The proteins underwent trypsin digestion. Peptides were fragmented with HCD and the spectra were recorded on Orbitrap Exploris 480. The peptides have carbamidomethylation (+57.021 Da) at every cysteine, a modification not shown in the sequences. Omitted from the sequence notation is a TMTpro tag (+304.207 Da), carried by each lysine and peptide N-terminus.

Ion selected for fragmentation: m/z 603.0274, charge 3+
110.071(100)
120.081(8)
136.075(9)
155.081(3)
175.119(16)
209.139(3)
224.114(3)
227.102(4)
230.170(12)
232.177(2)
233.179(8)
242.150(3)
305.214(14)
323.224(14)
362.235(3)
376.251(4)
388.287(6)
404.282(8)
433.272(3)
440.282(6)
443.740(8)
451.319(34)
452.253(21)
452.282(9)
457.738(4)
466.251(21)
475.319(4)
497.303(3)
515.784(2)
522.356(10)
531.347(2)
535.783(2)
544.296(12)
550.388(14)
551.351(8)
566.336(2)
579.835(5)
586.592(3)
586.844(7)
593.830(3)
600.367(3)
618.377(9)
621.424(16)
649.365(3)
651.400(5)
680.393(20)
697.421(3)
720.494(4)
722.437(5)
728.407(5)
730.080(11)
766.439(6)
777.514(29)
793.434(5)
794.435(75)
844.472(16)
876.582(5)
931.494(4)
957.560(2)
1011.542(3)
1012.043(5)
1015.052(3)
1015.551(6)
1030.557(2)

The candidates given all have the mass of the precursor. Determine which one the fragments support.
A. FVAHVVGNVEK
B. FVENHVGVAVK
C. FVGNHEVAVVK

B: FVENHVGVAVK.

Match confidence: almost certain
Annotation: 451.319 = y1, 550.388 = y2, 621.424 = y3, 720.494 = y4, 777.514 = y5, 876.582 = y6, 452.282 = b1, 551.351 = b2, 680.393 = b3, 794.435 = b4, 931.494 = b5, 466.251 = b5^2, 1030.557 = b6, 515.784 = b6^2, 544.296 = b7^2, 593.830 = b8^2, 457.738 = b5-17^2, 535.783 = b7-17^2, 766.439 = a4, 110.071 = immonium H, 120.081 = immonium F, 305.214 = whole tag